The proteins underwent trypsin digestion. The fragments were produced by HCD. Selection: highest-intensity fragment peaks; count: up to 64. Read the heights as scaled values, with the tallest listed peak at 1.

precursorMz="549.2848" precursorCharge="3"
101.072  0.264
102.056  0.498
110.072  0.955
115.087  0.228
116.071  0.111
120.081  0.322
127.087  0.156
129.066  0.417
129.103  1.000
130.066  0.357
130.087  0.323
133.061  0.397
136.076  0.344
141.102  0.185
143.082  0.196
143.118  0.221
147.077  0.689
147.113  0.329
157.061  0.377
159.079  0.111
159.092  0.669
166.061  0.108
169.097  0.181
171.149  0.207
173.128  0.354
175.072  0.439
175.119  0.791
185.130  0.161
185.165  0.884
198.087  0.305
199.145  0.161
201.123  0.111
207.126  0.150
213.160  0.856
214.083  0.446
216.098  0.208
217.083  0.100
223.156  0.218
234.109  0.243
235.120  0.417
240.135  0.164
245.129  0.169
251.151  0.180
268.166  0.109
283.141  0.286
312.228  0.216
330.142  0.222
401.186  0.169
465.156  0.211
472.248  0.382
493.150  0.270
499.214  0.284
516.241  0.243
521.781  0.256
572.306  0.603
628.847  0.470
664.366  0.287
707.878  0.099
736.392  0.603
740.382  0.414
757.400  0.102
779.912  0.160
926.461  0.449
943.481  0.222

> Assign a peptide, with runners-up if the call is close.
{"SSGSALTVWGTGNPRR": "confident"}

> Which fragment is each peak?
175.12 is y1, 757.40 is y7, 943.48 is y8, 472.25 is y8^2, 521.78 is y9^2, 572.31 is y10^2, 628.85 is y11^2, 664.37 is y12^2, 707.88 is y13^2, 736.39 is y14^2, 779.91 is y15^2, 175.07 is b2, 740.38 is y7-NH3, 926.46 is y8-NH3, 157.06 is b2-H2O, 214.08 is b3-H2O, 147.08 is a2, 198.09 is internal-GSA-H2O, 216.10 is internal-GSA, 330.14 is internal-GTGN, 159.09 is imm. W

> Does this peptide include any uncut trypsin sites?
1; cleavage was missed after R15.

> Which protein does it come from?
GDP-L-fucose synthase (GFUS, Q13630), residues 200 to 215.

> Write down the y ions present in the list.
y1, y7, y8, y9, y10, y11, y12, y13, y14 and y15.